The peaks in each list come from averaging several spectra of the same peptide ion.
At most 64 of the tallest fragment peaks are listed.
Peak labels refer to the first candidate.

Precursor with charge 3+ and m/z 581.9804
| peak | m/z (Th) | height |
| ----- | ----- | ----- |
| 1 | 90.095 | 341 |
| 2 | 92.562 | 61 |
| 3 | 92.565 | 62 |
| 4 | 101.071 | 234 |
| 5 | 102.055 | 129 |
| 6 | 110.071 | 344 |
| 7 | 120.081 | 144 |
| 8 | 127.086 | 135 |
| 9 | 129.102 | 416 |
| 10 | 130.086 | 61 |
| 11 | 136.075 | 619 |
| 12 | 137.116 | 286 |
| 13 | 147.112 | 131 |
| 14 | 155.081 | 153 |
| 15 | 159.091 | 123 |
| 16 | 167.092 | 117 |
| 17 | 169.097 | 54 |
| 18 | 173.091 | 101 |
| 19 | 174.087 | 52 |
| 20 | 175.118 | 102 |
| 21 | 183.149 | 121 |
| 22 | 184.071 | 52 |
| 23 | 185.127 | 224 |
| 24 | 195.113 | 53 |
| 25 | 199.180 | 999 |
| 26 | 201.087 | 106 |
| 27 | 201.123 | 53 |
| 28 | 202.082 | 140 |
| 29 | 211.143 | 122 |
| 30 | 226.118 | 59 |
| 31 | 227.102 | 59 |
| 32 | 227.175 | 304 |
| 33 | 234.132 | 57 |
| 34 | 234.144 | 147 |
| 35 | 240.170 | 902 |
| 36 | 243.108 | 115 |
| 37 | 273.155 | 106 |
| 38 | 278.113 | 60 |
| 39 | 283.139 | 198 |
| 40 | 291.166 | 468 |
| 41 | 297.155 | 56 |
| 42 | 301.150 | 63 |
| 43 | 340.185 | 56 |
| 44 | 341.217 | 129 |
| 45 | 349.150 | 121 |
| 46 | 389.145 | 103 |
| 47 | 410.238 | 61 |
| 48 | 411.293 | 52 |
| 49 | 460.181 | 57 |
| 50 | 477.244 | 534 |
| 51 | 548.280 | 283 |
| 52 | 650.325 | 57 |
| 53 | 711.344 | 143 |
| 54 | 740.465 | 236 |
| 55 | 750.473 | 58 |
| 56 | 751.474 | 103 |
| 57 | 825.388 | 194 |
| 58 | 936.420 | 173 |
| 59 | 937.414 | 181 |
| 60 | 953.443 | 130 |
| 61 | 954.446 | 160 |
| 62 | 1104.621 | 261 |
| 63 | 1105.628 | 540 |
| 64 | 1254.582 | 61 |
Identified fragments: a1 = 101.071, y1-H2O = 129.102, y1-NH3 = 130.086, Y immonium = 136.075, y1 = 147.112, W immonium = 159.091, y2 = 234.144, y3-H2O = 273.155, internal NSV-H2O = 283.139, y3 = 291.166, internal NSV = 301.150, internal LIN = 341.217, internal NYA = 349.150, y4 = 477.244, y5 = 548.280, y6 = 711.344, y7 = 825.388, y8-NH3 = 936.420, y8-NH3 iso1 = 937.414, y8 = 953.443
Candidates:
1. QK[+8.0142]LINSVQNYAWGSK [99%]
Mods: a heavy SILAC label on K2; Formula: C72[13C]6H122N20[15N]2O23; Calculated mass: 1742.9195 Da; Backbone bonds with an ion: 8 of 14; Protein: Mannose-6-phosphate isomerase (manA, P00946); Location: 2-16; Order taken from the database: Q1-V7

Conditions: organism=Escherichia coli. Precursors were fragmented using HCD.